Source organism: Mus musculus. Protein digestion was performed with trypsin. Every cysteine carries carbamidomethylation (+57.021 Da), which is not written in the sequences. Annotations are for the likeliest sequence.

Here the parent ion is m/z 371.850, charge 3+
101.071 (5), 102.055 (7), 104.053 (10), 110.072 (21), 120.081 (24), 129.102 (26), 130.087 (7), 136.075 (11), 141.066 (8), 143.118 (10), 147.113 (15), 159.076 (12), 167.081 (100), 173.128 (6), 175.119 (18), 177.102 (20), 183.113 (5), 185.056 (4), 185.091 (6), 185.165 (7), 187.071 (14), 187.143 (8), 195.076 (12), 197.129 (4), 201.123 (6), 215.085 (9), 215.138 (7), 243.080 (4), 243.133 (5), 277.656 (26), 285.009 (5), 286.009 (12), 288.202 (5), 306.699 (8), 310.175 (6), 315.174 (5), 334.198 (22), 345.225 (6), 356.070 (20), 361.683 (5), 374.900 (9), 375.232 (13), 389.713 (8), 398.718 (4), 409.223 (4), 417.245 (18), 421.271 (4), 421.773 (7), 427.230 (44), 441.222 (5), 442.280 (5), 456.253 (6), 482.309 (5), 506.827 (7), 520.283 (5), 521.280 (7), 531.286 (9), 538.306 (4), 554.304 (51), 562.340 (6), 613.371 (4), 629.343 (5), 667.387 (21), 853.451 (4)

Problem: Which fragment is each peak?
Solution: 417.245 y3, 554.304 y4, 277.656 y4^2+, 667.387 y5, 334.198 y5^2+, 398.718 y6^2+, 853.451 y7, 427.230 y7^2+, 243.133 y2-18, 389.713 y6-18^2+, 243.080 b2-18, 102.055 a1, 104.053 M immonium, 110.072 H immonium

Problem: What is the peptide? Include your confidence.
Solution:
#1 EMGEIHREL (99%)

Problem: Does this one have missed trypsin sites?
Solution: 1 missed: after R7.

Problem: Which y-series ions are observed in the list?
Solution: y3, y4, y5, y6 and y7.

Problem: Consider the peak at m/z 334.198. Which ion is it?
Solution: The signal at m/z 334.198 is annotated y5^2+: the last 5 residues (IHREL), charge 2+.